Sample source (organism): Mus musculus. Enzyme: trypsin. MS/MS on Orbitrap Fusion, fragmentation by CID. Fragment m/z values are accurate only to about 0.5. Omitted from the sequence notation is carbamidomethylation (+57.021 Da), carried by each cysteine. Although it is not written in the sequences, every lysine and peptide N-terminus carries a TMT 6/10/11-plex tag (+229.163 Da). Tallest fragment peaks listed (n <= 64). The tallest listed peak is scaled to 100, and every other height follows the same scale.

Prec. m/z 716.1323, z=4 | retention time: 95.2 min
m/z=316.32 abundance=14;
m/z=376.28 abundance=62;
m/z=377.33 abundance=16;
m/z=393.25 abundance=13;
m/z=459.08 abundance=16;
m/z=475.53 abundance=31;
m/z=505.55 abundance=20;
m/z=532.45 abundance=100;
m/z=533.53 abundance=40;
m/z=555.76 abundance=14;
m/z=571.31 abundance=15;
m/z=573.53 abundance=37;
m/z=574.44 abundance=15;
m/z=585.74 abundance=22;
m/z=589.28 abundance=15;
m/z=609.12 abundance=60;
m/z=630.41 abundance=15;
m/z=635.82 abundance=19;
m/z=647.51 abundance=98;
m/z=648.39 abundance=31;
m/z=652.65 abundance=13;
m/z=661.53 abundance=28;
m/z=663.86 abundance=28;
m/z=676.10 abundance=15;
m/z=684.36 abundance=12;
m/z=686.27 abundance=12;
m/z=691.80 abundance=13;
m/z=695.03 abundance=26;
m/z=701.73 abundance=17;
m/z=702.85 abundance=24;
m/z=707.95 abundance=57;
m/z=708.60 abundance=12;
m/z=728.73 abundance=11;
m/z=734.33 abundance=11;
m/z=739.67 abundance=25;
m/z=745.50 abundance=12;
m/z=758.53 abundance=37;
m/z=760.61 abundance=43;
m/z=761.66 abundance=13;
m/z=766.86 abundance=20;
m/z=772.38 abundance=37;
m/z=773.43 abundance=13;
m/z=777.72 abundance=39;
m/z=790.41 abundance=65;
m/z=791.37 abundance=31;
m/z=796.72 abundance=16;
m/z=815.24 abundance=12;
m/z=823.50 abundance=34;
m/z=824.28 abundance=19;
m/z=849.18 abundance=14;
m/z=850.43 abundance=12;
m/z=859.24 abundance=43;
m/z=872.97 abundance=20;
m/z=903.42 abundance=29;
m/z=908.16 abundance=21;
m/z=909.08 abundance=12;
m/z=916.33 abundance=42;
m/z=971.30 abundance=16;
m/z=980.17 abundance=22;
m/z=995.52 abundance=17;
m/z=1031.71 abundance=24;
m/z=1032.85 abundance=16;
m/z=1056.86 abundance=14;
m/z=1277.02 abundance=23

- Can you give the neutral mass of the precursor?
  It comes to 2860.500 Da, via (m/z − 1.00728) × 4.

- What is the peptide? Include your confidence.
  1. SSQEELQNALQQEHHIIDGVK [99%]

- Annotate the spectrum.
  376.28 → y1 or a2
475.53 → y2
532.45 → y3 or b3
647.51 → y4
648.39 → y4 M+1
661.53 → b4
691.80 → y16^3
701.73 → b16^3
760.61 → y5
761.66 → y5 M+1
777.72 → y18^3 or b18^3
790.41 → b5
791.37 → b5 M+1
796.72 → b19^3
823.50 → y12^2
849.18 → b13-H2O^2 or y20^3
859.24 → y13^2
903.42 → b6
916.33 → y14^2
980.17 → y15^2
1031.71 → b7
1032.85 → b7 M+1
1277.02 → y9

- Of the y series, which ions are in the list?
  y2, y4, y5, y9, y12, y13, y14, y15 and y16.

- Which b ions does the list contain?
  b4, b5, b6, b7, b16 and b19.

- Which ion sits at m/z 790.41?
  The ion observed at m/z 790.41 is b5. It represents the first 5 residues (SSQEE), charge 1+.

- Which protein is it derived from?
  SRA stem-loop-interacting RNA-binding protein, mitochondrial (Slirp, Q9D8T7), residues 68 to 88.